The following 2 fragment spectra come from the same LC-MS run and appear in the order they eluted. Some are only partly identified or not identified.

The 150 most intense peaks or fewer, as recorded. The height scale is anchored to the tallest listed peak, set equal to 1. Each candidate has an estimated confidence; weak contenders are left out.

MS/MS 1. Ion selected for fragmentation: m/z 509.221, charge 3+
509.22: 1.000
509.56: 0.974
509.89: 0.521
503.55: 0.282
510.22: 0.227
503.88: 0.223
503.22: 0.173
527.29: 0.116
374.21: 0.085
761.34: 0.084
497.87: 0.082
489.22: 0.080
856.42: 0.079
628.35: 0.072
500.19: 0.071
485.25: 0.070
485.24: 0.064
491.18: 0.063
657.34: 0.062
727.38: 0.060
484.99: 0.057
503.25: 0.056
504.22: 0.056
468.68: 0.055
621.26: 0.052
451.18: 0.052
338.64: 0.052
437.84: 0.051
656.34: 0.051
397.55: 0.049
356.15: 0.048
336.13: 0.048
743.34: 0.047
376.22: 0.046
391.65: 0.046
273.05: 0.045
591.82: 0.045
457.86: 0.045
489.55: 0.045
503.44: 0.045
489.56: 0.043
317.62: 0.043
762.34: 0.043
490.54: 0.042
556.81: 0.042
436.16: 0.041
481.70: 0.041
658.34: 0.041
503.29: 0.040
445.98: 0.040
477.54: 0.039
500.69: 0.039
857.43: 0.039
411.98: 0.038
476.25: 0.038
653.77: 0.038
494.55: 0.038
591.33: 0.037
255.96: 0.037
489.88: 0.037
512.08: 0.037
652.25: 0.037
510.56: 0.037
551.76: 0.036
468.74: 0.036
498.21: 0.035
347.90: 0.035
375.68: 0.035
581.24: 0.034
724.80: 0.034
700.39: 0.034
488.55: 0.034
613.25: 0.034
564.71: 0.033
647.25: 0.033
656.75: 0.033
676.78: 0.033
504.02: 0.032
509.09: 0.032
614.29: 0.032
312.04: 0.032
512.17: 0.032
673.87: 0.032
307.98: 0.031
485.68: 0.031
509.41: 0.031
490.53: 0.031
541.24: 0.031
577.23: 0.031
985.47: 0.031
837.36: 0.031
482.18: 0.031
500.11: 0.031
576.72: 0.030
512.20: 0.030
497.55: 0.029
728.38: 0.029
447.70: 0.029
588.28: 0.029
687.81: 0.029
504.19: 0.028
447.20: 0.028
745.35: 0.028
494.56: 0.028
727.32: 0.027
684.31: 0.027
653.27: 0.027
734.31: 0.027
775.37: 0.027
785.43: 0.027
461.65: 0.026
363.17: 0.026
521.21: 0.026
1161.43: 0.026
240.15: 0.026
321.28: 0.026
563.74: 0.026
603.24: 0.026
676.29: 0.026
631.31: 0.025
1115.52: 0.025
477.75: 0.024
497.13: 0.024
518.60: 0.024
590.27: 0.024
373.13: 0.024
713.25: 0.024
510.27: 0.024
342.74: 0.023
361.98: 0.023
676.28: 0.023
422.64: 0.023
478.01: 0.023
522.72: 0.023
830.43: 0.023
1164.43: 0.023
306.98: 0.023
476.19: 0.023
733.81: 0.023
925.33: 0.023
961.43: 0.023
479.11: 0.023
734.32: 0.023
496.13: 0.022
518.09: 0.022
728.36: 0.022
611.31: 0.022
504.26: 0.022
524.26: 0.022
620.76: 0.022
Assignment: RQLEEAEEEAQR + a calcium ion in place of two protons (+37.947 Da) (site open)
Probability correct: 90%
Annotation:
374.21: y3 +AQR
503.25: y4 +E
500.19: y8++
564.71: y9++ +E
621.26: y10++ +L
527.29: b4
656.34: b5 +E
727.38: b6 +A
856.42: b7 +E
512.20: b8++ +E[Cation:Ca]
576.72: b9++ +E
676.28: b11++ +AQ
485.25: y4-H2O
491.18: y8-H2O++
676.78: y11-NH3++
603.24: b10-H2O++
503.22: precursor-H2O+++
503.55: precursor-NH3+++
509.22: precursor+++
496.13: internal-E[Cation:Ca]EAQ
500.69: y8++ isotope
503.88: precursor-NH3+++ isotope
504.22: precursor-NH3+++ 2nd isotope
509.56: precursor+++ isotope
509.89: precursor+++ 2nd isotope
510.22: precursor+++ 3rd isotope
857.43: b7 isotope

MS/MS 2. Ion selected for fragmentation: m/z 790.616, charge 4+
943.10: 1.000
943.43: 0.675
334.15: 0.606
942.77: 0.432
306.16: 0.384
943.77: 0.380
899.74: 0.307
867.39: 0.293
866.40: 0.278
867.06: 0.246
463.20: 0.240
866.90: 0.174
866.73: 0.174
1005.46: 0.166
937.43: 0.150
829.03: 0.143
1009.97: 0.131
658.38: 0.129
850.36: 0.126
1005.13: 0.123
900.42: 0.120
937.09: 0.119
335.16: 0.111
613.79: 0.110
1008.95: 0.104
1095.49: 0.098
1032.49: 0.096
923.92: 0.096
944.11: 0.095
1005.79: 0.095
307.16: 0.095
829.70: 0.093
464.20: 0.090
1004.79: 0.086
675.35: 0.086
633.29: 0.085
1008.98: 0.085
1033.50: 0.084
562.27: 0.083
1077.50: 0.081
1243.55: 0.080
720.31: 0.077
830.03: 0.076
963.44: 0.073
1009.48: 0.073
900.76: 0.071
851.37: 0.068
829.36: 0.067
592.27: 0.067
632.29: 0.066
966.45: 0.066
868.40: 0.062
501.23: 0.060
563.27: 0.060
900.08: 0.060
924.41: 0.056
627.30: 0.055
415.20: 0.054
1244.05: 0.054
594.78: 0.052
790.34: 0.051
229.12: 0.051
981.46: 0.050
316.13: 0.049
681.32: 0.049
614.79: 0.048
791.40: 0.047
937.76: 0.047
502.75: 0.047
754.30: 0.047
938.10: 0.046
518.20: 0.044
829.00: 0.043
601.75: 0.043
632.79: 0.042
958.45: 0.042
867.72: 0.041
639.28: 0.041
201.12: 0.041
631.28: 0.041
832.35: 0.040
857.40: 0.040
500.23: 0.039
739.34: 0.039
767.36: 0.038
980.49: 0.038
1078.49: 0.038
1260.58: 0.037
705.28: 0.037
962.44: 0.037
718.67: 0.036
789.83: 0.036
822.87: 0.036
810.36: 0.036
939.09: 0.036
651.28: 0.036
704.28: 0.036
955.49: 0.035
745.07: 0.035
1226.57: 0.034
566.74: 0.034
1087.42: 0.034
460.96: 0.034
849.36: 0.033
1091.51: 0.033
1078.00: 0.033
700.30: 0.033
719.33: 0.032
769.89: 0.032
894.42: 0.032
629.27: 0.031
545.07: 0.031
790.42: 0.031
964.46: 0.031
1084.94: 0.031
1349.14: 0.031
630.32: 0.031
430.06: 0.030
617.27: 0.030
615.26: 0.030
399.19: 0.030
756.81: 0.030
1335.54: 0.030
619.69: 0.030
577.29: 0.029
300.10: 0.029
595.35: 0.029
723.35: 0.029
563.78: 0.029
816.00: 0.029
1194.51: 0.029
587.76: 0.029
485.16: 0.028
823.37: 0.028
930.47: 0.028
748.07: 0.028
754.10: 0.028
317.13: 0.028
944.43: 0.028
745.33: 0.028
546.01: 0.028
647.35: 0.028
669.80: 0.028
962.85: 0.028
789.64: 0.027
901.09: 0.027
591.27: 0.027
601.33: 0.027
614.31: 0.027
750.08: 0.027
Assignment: FWEVISDEHGIDPTGSYH[Carbamidomethyl]GDSDLQLER
Probability correct: 65%
Alternatives: FWEVISDEHGIDPTGSYHGDSD[Carbamidomethyl]LQLER 5%
The peaks do not settle the modification site.
Annotation for the first candidate:
658.38: y5
1032.49: y9
1226.57: y10 +H[Carbamidomethyl]
613.79: y10++
767.36: y13++ +GSY
866.40: y15++ +PT
923.92: y16++ +D
1008.98: y18++ +GI
1077.50: y19++ +H
718.67: y19+++
829.03: y22+++ +SDE
1349.14: y24++ +VI
899.74: y24+++
942.77: y25+++ +E
1004.79: y26+++ +W
334.15: b2 +FW
463.20: b3 +E
562.27: b4 +V
675.35: b5 +I
958.45: y8-NH3
857.40: y15-H2O++
306.16: a2
647.35: a5
229.12: internal-EV
316.13: internal-WE
415.20: internal-WEV
700.30: internal-PTGSYH[Carbamidomethyl]
307.16: a2 isotope
335.16: b2 isotope
464.20: b3 isotope
563.27: b4 isotope
866.90: y15++ isotope
900.08: y24+++ isotope
900.42: y24+++ 2nd isotope
900.76: y24+++ 3rd isotope
943.10: y25+++ isotope
943.43: y25+++ 2nd isotope
943.77: y25+++ 3rd isotope
1005.13: y26+++ isotope
1005.46: y26+++ 2nd isotope
1005.79: y26+++ 3rd isotope
1009.48: y18++ isotope
1033.50: y9 isotope
1078.00: y19++ isotope

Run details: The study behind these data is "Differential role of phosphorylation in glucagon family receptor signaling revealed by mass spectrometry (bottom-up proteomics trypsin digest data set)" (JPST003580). Source organism: Homo sapiens. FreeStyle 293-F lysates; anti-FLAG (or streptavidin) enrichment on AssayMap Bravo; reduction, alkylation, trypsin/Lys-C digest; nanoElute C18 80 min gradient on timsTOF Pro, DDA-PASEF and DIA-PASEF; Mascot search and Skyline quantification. Sample conditions: strain: FreeStyle 293-F; material: cells; treatment: vehicle (DMSO); time: 10 min. For digestion, trypsin was used.